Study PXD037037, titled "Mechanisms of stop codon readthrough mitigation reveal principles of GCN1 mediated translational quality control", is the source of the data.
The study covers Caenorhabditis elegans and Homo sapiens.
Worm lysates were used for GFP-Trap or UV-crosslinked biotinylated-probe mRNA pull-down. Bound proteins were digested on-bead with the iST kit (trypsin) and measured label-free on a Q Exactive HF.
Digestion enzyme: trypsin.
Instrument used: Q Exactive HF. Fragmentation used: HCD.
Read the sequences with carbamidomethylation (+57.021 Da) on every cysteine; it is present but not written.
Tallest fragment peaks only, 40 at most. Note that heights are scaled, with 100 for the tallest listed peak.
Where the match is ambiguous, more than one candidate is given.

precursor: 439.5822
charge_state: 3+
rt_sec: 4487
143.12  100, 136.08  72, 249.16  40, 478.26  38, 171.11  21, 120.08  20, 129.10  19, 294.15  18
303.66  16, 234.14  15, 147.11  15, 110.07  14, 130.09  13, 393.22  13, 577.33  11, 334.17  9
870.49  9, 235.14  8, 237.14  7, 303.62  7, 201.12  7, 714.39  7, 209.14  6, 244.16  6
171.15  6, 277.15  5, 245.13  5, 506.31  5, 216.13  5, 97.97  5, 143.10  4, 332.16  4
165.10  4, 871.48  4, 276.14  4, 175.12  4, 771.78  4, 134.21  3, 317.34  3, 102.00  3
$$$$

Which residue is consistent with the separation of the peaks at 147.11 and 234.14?
Measured gap 87.03 versus residue mass 87.03: a match to serine (S).

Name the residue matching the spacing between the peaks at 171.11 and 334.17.
The gap equals 163.06 and corresponds to tyrosine (Y), which has a residue mass of 163.06.

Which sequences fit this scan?
#1 AVYIGVHVPFSK - secure

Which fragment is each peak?
110.07 = immonium H | 120.08 = immonium F | 129.10 = y(1)-H2O | 130.09 = y(1)-NH3 | 136.08 = immonium Y | 143.12 = a(2) | 147.11 = y(1) | 171.11 = b(2) | 209.14 = internal-VH-CO | 216.13 = y(2)-H2O | 234.14 = y(2) | 237.14 = internal-VH | 245.13 = internal-PF | 249.16 = internal-YI-CO | 277.15 = internal-YI | 294.15 = internal-GVH | 332.16 = internal-PFS | 334.17 = b(3) | 393.22 = internal-GVHV | 478.26 = y(4) | 577.33 = y(5) | 714.39 = y(6) | 870.49 = y(8)

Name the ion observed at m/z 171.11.
The signal at m/z 171.11 is annotated b(2): the first 2 residues (AV), charge 1+.

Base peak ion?
That's a(2) at m/z 143.12, in other words the first 2 residues (AV), charge 1+, minus CO.

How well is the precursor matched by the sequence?
The calculated m/z comes out at 439.5836, for an error of -3.1 ppm.

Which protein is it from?
Sodium bicarbonate cotransporter 3 (SLC4A7, Q9Y6M7, Homo sapiens), residues 42 to 53.